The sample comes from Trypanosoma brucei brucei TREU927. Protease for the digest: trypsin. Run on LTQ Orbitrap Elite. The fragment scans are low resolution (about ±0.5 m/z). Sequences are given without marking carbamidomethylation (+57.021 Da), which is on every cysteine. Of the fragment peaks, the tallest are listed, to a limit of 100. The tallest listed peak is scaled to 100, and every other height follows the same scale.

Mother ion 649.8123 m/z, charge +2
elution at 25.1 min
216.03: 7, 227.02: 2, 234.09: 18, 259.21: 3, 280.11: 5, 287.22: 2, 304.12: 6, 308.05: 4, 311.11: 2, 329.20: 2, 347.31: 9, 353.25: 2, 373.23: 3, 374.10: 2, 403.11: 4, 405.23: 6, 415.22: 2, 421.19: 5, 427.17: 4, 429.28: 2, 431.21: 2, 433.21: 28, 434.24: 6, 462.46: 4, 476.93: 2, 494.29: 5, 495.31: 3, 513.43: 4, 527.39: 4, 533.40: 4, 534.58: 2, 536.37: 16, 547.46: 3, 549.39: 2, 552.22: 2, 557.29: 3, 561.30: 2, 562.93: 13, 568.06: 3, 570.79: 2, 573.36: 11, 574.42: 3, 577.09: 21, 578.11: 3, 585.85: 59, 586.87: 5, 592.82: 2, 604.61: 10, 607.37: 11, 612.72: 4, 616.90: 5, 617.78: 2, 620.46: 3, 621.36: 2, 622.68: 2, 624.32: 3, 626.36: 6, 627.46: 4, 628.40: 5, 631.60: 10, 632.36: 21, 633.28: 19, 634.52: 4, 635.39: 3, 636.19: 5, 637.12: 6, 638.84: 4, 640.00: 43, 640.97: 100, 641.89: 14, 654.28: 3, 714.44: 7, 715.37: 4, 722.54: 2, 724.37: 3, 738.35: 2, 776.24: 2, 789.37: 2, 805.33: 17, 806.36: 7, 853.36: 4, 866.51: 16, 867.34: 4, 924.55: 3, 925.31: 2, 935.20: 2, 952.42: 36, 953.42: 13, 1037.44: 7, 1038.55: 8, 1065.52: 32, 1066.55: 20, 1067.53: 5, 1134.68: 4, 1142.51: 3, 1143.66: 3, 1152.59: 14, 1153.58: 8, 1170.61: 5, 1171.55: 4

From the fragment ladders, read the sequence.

In neutral form, the 2+ precursor at m/z 649.8123 has a mass of 1297.610 Da.

y series (read from the C-terminus; start 19.018, water plus a proton):
y2 234.09: +215.07 = a gap that fits K/Q + S, or N + T (order open)
y3 347.31: +113.22 = L/I
y4 494.29: +146.98 = F
y5 654.28: +159.99 = C(+57.02)
y7 866.51: +212.23 = a gap that fits D + P, or L/I + V (order open)
y9 1142.51: +276.00 = a gap that fits E + F, or E + M(+15.99), or L/I + Y (order open)
From: last y ion; to: whole peptide (MH+); difference: 156.11 = R

b fragments, read from the N-terminus, starting with one proton (1.007):
b2 304.12: +303.11 = a gap that fits F + R, or M(+15.99) + R (order open)
b3 433.21: +129.09 = E
b? 805.33: +372.12 = possibly W + W
b? 952.42: +147.09 = F
b? 1065.52: +113.10 = L/I
b? 1152.59: +87.07 = S
Mass difference, last b ion to MH+ minus H2O: 128.02 = K/Q

The complement of y 1142.51 lies 147.01 from b 304.12: F

What the steps support is RFE(212.23 Da)CFLS(K/Q); they leave the rest open. L is written for L/I.

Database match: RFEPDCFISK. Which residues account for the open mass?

PD weighs 212.080, for the gap of 212.23.
Peptide mass: 1297.613 Da (calculated).

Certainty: 99%
Fragment annotation: y2 234.09; b2-NH3 287.22; b2 304.12; y3-H2O 329.20; y3 347.31; a3 405.23; b3-H2O 415.22; b3 433.21; b3 M+1 434.24; y4 494.29; y9-H2O++ 562.93; b9++ 577.09; prec-H2O++ 640.97; y5 654.28; b6 805.33; b6 M+1 806.36; y7 866.51; y7 M+1 867.34; b7 952.42; b7 M+1 953.42; b8 1065.52; b8 M+1 1066.55; y9 1142.51; b9 1152.59; b9 M+1 1153.58